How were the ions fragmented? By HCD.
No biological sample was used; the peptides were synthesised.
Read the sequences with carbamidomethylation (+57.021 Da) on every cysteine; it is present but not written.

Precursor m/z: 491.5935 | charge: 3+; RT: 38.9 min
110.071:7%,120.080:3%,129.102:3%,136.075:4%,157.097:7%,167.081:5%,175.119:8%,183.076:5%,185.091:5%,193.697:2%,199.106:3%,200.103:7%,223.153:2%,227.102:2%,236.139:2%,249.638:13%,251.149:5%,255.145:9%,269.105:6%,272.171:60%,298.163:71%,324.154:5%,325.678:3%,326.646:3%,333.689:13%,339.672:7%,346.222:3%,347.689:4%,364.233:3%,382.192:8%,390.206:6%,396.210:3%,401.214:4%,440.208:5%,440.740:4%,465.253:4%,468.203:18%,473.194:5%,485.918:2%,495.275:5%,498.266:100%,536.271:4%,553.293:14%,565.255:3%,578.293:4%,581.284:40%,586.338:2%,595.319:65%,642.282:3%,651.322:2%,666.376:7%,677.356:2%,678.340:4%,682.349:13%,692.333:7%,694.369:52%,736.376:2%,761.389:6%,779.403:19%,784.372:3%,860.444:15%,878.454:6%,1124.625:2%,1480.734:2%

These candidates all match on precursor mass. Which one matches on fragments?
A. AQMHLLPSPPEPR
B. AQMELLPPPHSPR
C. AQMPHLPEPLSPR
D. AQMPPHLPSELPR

A

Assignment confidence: near certain, 99%
Ions assigned: 110.071 [imm. H]; 157.097 [int(PS-CO)]; 167.081 [int(PS-H2O)]; 175.119 [y1]; 183.076 [b2-NH3]; 185.091 [int(PS)]; 199.106 [int(PE-CO)]; 200.103 [b2]; 223.153 [int(HL-CO)]; 227.102 [int(PE)]; 249.638 [y4++]; 251.149 [int(HL)]; 255.145 [y2-NH3]; 269.105 [int(MH)]; 272.171 [y2]; 298.163 [y5++]; 324.154 [int(PPE)]; 347.689 [b6++]; 364.233 [int(HLL)]; 382.192 [int(MHL)]; 390.206 [y7++]; 401.214 [y3]; 440.208 [a4]; 468.203 [b4]; 485.918 [p-NH3+++]; 495.275 [int(MHLL)]; 498.266 [y4]; 553.293 [a5]; 578.293 [y5-NH3]; 581.284 [b5]; 595.319 [y5]; 666.376 [a6]; 682.349 [y6]; 694.369 [b6]; 761.389 [y7-H2O]; 779.403 [y7]; 860.444 [b8-H2O]; 878.454 [b8]; 1124.625 [y10-H2O]